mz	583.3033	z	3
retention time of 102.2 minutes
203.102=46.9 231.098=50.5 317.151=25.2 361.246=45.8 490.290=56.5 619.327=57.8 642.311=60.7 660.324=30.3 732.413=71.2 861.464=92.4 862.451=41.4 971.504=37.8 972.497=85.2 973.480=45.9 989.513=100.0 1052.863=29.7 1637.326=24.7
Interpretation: TELSQTVQELEETLK
Probability: 99%
PTMs: none | Share of listed intensity explained: 81% | Backbone bonds with an ion: 8 of 14 | Organism: Rattus norvegicus | Measured neutral mass: 1746.888 Da
Annotation: 203.102 = a2; 231.098 = b2; 361.246 = y3; 490.290 = y4; 619.327 = y5; 642.311 = b6-H2O; 660.324 = b6; 732.413 = y6; 861.464 = y7; 971.504 = y8-H2O; 972.497 = y8-NH3; 989.513 = y8

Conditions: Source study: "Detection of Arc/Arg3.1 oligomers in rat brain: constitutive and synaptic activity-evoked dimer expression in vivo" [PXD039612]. The sample was sourced from Rattus norvegicus. Digestion protease: trypsin. Which instrument and fragmentation? Orbitrap Exploris 480 and HCD.